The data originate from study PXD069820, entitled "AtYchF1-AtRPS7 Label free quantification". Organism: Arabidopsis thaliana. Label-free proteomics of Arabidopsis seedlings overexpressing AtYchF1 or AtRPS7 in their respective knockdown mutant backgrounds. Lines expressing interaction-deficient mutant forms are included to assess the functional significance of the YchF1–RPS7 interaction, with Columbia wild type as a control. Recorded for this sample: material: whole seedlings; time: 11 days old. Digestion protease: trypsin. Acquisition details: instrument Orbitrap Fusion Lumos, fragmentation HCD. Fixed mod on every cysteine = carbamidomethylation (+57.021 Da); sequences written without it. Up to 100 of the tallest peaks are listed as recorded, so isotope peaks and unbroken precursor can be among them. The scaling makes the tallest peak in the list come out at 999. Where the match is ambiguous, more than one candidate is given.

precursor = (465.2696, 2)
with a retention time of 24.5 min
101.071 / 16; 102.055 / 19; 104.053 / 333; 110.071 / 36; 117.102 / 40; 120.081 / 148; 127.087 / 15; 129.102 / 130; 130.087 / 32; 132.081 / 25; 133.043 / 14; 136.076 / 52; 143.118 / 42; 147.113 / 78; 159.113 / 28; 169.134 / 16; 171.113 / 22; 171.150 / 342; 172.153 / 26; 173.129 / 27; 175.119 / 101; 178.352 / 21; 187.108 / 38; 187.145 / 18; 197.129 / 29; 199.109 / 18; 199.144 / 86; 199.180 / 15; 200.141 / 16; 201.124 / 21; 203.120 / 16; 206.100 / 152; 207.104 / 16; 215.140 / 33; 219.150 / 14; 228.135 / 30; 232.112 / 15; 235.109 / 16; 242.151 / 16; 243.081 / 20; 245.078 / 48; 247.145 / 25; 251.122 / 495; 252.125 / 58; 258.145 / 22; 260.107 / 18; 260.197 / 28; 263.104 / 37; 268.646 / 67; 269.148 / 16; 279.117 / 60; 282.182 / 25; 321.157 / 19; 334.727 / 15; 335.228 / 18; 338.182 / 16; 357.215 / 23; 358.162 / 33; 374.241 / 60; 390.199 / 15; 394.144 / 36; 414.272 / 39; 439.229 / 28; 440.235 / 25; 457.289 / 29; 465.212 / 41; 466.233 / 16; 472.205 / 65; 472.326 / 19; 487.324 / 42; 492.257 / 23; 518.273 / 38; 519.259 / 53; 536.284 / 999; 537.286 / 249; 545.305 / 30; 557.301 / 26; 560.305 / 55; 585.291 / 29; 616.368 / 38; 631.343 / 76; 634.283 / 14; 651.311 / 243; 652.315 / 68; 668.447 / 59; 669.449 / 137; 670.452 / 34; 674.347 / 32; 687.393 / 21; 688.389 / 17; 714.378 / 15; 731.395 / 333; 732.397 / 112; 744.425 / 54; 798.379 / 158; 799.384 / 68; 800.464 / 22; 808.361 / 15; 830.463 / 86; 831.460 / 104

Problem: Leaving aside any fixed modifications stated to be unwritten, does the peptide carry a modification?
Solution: No reportable modification.

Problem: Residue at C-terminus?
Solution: Lysine (K).

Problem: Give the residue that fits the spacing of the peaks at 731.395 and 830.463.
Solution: Observed difference: 99.068. Matching residue: valine (V). Residue mass: 99.068.

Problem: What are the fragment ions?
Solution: 147.113 y_1, 260.197 y_2, 374.241 y_3, 487.324 y_4, 616.368 y_5, 731.395 y_6, 830.463 y_7, 199.144 b_2, 129.102 y_1-H2O, 130.087 y_1-NH3, 357.215 y_3-NH3, 171.150 a_2, 102.055 imm(E), 172.153 a_2 M+1, 732.397 y_6 M+1

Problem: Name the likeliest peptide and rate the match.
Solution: VVDEINLK
Conf.: secure, 99%
Probable co-eluting peptide: MFDPTYR/2 at m/z 465.21, with 175.119 y_1, 279.117 b_2, 338.182 y_2, 394.144 b_3, 439.229 y_3, 536.284 y_4, 651.311 y_5, 798.379 y_6